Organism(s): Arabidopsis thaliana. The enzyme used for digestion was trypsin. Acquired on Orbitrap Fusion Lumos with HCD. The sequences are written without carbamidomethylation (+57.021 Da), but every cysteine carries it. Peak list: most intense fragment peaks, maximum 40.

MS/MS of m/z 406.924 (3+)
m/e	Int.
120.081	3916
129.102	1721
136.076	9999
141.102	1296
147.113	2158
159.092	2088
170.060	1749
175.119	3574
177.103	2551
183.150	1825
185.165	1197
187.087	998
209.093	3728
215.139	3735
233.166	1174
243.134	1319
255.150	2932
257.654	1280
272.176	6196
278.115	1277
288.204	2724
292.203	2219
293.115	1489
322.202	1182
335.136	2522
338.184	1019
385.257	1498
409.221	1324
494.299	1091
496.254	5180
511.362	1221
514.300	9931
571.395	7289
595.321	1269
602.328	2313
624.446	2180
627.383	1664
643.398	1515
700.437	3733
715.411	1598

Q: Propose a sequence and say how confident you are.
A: KLLVGLVSAYR, confident

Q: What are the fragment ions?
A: 136.076 imm Y; 175.119 y(1); 338.184 y(2); 409.221 y(3); 496.254 y(4); 511.362 b(5); 595.321 y(5); 624.446 b(6)

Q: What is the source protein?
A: Annexin D4 (ANN4, Q9ZVJ6), residues 150 to 160 (other genes whose proteins hold it: 3).

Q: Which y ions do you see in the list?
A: y1, y2, y3, y4 and y5.

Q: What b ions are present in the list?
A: b5 and b6.

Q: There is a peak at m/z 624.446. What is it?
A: Peak at m/z 624.446, assigned b(6): the first 6 residues (KLLVGL), charge 1+.